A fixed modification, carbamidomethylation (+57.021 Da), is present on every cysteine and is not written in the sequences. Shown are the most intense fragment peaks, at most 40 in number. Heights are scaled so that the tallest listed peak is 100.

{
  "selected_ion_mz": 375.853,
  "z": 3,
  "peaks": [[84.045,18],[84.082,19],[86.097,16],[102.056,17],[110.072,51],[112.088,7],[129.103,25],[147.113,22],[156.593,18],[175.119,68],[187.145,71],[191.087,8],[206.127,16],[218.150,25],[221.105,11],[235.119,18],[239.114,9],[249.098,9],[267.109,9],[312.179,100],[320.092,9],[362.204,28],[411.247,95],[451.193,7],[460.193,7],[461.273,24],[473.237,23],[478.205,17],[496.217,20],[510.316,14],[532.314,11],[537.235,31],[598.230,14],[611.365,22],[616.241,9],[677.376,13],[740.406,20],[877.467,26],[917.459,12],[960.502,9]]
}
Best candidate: M(ox)THETVVHR (99%)
Mods: oxidation on M1
Molecular formula: C46H76N16O15S
Calculated mass: 1124.5397 Da
Intensity explained: 58%
Cleavages seen: 7 of 8
Protein match: Maleylpyruvate isomerase family mycothiol-dependent enzyme (SRIMR7_28750, A0ABY3Z8P5)
Species: Streptomyces rimosus
Measured neutral mass: 1124.537 Da
Fragment assignments: 175.119 is y1; 312.179 is y2; 156.593 is y2^2; 411.247 is y3; 206.127 is y3^2; 510.316 is y4; 611.365 is y5; 740.406 is y6; 877.467 is y7; 616.241 is b5; 960.502 is y8-H2O; 451.193 is b4-CH4SO; 249.098 is b4-H2O^2; 598.230 is b5-H2O; 221.105 is TH-H2O internal; 239.114 is TH internal; 267.109 is HE internal; 84.045 is imm. E-H2O; 102.056 is imm. E; 110.072 is imm. H; 112.088 is imm. R-NH3

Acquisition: The material is from Streptomyces rimosus subsp. rimosus. Sample details: material: cells. Digestion of the proteins employed trypsin. Instrument = Q Exactive HF. The peak lists were processed by MaxQuant, which moves fragments of known charge to their 1+ m/z.